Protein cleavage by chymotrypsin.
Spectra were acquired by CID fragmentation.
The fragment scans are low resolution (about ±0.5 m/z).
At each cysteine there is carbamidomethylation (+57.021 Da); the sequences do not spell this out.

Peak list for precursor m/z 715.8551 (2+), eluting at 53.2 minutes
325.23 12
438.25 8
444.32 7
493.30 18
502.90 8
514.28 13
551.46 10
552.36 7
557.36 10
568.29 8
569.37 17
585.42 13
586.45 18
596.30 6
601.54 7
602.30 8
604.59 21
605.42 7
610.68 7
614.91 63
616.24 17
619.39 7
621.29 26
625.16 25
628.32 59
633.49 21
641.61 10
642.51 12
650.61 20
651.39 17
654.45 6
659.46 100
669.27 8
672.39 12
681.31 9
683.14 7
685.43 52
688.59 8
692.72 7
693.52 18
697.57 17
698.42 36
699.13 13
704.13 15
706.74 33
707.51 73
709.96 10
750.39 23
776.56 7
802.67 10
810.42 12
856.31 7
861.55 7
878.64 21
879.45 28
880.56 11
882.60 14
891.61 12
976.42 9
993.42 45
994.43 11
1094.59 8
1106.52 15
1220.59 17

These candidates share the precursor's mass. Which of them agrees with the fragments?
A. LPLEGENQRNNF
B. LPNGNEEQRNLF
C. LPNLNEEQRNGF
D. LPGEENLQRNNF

C.

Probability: 99%
Peak assignments: {"659.46": "y11^2", "993.42": "y8", "706.74": "precursor-H2O^2", "879.45": "y7", "621.29": "y5", "750.39": "y6", "633.49": "b11^2", "493.30": "y4", "1220.59": "y10", "1106.52": "y9", "325.23": "b3", "810.42": "b7", "880.56": "y7 iso1", "994.43": "y8 iso1", "681.31": "b6", "976.42": "y8-NH3", "438.25": "b4", "1094.59": "b9", "861.55": "y7-H2O", "552.36": "b5", "610.68": "y10^2"}